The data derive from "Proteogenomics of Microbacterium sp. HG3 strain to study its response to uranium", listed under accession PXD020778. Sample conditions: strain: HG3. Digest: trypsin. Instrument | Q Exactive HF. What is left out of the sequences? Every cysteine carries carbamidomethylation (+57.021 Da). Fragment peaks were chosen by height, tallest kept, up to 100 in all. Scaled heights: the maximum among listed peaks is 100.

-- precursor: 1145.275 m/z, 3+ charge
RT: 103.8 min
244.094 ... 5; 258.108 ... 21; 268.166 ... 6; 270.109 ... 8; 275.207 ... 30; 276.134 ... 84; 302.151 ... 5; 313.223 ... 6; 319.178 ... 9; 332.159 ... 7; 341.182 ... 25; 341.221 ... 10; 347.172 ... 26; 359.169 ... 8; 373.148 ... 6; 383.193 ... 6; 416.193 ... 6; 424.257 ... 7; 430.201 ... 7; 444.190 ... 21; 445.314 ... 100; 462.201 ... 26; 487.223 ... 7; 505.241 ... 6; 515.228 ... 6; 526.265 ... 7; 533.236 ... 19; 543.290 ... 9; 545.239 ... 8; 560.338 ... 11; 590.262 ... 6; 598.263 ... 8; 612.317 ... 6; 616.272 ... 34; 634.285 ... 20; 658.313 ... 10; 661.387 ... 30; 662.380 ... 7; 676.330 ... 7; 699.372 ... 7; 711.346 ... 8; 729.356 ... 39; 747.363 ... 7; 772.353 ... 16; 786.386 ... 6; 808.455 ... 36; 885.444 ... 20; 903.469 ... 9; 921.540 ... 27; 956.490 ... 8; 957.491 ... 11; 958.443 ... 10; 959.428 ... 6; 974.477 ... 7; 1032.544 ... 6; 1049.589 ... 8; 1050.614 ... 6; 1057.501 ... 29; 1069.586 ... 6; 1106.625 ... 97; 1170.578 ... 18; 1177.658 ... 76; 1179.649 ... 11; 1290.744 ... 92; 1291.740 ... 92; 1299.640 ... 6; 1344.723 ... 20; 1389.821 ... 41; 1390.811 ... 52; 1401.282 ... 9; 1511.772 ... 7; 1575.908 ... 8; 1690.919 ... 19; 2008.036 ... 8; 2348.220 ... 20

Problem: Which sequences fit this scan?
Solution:
#1 GFAADATIGVALPDKTSENWVLAGQLFTDGLKK: 99%

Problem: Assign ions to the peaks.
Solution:
- y2, 275.207
- y4, 445.314
- y5, 560.338
- y6, 661.387
- y7, 808.455
- y8, 921.540
- y9, 1049.589
- y10, 1106.625
- y11, 1177.658
- y12, 1290.744
- y13, 1389.821
- y14, 1575.908
- b3, 276.134
- b4, 347.172
- b5, 462.201
- b6, 533.236
- b7, 634.285
- b8, 747.363
- b10, 903.469
- b11, 974.477
- b14, 1299.640
- b5-H2O, 444.190
- b6-H2O, 515.228
- b7-H2O, 616.272
- b8-H2O, 729.356
- b9-H2O, 786.386
- b10-H2O, 885.444
- b11-H2O, 956.490
- b12-H2O, 1069.586
- b16-NH3, 1511.772
- a4, 319.178
- a6, 505.241
- int(EN), 244.094
- int(AAD), 258.108
- int(PDK), 341.182
- int(IGVA), 341.221
- y12 13C, 1291.740